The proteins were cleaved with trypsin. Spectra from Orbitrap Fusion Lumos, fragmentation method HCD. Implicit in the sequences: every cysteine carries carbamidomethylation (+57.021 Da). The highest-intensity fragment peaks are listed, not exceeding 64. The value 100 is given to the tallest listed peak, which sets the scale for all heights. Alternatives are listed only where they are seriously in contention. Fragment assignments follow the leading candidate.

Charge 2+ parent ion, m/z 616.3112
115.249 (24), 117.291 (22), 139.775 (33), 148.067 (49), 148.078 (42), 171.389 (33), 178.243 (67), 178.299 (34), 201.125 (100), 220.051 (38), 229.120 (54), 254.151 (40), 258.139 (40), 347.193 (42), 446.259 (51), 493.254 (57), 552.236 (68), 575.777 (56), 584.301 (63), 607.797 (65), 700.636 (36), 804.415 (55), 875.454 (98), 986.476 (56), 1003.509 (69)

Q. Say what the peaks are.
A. a2 = 201.125; y8 = 875.454; y9 = 1003.509; precursor-NH3²⁺ = 607.797; y9-H2O²⁺ = 493.254; y9-NH3 = 986.476; y7 = 804.415; b2 = 229.120; y4 = 446.259; y3 = 347.193

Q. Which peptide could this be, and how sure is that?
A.
1. VEQAEQTVAEK (confidence 99%)

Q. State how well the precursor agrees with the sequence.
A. Calculation gives m/z 616.3119, hence an error of -1.1 ppm.

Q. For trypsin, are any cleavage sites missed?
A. No, none.

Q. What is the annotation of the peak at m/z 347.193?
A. At m/z 347.193: y3, corresponding to the last 3 residues (AEK), charge 1+.

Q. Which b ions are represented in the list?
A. b2.